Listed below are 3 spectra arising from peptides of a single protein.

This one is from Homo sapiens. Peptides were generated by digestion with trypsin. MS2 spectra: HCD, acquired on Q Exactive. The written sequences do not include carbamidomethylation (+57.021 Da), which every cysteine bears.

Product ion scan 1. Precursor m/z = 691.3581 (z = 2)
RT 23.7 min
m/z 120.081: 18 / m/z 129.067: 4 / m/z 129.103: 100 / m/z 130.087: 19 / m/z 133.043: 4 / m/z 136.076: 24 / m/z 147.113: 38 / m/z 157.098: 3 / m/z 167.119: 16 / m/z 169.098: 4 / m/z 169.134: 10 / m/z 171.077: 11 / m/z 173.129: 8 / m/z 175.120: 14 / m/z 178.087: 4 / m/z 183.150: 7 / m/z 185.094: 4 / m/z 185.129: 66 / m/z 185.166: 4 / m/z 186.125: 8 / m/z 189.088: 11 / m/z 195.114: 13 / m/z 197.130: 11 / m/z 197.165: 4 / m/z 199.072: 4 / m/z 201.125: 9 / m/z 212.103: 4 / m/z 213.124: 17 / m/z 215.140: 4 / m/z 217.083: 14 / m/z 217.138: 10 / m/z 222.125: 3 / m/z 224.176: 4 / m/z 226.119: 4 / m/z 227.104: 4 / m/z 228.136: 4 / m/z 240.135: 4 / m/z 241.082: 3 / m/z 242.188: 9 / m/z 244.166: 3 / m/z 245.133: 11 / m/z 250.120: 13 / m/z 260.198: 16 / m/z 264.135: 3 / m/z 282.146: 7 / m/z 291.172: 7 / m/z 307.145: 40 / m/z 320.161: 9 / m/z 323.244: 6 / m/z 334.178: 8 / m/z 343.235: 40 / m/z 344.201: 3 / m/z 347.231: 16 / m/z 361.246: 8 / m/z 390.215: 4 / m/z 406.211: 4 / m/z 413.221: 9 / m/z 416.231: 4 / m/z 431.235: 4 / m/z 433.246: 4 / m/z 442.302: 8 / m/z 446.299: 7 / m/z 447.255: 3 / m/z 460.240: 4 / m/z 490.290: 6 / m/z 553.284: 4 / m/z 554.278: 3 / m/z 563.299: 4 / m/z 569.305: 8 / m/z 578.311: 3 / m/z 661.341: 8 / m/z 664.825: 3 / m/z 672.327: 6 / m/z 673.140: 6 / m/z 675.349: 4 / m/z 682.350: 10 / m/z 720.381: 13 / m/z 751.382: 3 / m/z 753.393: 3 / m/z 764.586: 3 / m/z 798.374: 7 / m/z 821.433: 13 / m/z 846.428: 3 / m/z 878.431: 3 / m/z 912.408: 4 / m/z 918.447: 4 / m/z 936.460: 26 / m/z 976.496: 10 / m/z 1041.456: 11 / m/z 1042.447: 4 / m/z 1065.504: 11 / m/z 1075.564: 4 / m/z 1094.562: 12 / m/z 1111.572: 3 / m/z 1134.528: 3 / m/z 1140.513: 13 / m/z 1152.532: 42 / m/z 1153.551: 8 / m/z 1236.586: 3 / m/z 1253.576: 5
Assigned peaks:
147.113,y1 +K
307.145,y2 +C
406.211,y3 +V
553.284,y4 +F
798.374,y7 +GGM
912.408,y8 +N
1041.456,y9 +E
1140.513,y10 +V
242.188,b2 +KL
976.496,b9
1075.564,b10 +V
129.103,y1-H2O
130.087,y1-NH3
1236.586,y11-NH3
224.176,b2-H2O
323.244,b3-H2O
682.350,precursor-H2O²⁺
120.081,imm F
133.043,imm C(cam)
Peptide candidates:
1. KLVENGGMFVCK 99%

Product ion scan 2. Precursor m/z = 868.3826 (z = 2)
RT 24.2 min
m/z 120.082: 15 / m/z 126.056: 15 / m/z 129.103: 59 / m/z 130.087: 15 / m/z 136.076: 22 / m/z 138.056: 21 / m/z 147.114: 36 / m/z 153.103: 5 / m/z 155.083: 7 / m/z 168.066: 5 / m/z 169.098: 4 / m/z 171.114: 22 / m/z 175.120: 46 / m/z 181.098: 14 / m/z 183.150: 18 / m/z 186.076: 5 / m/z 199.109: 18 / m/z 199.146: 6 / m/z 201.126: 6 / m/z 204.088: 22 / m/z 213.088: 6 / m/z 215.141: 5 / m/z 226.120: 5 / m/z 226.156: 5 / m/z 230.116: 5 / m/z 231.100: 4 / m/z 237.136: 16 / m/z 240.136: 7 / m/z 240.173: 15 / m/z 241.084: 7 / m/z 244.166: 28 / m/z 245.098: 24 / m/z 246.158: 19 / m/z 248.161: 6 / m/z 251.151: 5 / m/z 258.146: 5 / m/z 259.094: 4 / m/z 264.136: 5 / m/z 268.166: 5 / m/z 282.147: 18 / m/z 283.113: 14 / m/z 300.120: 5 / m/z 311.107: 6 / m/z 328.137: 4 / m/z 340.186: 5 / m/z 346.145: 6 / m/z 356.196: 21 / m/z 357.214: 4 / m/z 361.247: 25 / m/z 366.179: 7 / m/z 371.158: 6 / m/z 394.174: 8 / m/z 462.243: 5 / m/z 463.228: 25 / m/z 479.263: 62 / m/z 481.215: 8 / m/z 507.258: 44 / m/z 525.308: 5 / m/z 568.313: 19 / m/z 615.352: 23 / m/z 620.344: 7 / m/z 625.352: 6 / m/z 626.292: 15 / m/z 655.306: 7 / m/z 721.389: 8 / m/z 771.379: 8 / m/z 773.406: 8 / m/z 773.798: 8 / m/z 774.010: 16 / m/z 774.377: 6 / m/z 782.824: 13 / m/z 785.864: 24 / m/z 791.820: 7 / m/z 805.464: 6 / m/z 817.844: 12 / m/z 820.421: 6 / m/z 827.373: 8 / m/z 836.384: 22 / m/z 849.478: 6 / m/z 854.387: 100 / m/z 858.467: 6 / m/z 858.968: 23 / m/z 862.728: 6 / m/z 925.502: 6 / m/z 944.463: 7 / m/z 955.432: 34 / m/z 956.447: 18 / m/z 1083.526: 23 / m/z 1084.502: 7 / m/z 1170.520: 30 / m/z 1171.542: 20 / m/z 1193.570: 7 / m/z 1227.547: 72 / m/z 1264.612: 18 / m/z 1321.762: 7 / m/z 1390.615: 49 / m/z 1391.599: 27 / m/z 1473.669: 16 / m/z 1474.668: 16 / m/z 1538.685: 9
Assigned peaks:
175.120,y1 +R
463.228,y5
626.292,y6 +Y
854.387,y8 +PM
955.432,y9 +T
1170.520,y11 +SQ
1227.547,y12 +G
1390.615,y13 +Y
199.109,b2 +TP
346.145,b3 +M[Oxidation]
181.098,b2-H2O
282.147,b3-CH4SO
328.137,b3-H2O
171.114,a2
836.384,precursor-CH4SO²⁺
136.076,imm Y
Peptide candidates:
1. TPM[Oxidation]YGSQTPMYGSGSR 99%

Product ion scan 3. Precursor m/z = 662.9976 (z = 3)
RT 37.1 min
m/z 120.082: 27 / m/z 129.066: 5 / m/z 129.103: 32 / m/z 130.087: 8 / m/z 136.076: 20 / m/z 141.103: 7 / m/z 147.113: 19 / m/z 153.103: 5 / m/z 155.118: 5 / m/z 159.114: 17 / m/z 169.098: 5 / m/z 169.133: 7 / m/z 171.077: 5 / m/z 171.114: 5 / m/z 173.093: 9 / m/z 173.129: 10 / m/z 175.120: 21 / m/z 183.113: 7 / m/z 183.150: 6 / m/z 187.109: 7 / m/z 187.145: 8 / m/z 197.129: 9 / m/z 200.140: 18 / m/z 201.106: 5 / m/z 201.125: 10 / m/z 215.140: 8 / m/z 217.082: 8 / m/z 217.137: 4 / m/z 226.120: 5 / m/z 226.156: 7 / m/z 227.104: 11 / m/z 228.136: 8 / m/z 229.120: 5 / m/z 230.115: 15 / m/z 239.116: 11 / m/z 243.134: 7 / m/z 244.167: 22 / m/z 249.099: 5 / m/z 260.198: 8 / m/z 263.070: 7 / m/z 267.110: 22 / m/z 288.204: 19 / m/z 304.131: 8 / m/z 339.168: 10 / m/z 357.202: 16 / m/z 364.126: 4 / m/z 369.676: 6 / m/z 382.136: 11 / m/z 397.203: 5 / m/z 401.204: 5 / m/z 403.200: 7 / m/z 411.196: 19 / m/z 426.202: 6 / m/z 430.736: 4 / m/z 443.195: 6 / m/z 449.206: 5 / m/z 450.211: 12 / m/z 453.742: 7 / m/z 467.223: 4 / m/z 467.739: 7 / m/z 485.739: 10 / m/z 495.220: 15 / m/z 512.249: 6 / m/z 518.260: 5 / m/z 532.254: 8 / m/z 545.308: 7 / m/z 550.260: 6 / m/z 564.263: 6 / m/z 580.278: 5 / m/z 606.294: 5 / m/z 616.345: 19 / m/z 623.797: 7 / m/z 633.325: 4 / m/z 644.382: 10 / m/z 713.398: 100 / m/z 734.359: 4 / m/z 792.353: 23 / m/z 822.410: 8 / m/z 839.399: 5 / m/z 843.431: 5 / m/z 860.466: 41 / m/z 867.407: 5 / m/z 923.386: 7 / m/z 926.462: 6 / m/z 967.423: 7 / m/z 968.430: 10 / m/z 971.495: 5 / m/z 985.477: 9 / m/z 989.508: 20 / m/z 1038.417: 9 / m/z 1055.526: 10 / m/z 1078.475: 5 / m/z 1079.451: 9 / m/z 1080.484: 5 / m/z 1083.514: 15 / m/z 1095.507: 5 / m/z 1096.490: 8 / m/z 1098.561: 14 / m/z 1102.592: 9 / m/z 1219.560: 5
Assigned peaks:
175.120,y1 +R
288.204,y2 +L
545.308,y4 +QE
616.345,y5 +A
713.398,y6 +P
357.202,y6²⁺
860.466,y7 +F
430.736,y7²⁺
989.508,y8 +E
1102.592,y9 +L
267.110,b2 +HE
382.136,b3 +D
495.220,b4 +L
369.676,b6²⁺ +KD
443.195,b7²⁺ +M[Oxidation]
564.263,b9²⁺ +LE
843.431,y7-NH3
971.495,y8-H2O
249.099,b2-H2O
364.126,b3-H2O
606.294,b5-NH3
239.116,a2
426.202,PAQE internal
120.082,imm F
Peptide candidates:
1. HEDLKDM[Oxidation]LEFPAQELR 99%

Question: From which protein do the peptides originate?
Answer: Transcription elongation factor SPT5 (SUPT5H, O00267).

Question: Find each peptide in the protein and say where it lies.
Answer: HEDLKDMLEFPAQELR (454-469), KLVENGGMFVCK (628-639), TPMYGSQTPMYGSGSR (768-783).

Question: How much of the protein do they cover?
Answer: The peptides cover 44 of the 1087 residues, i.e. 4%.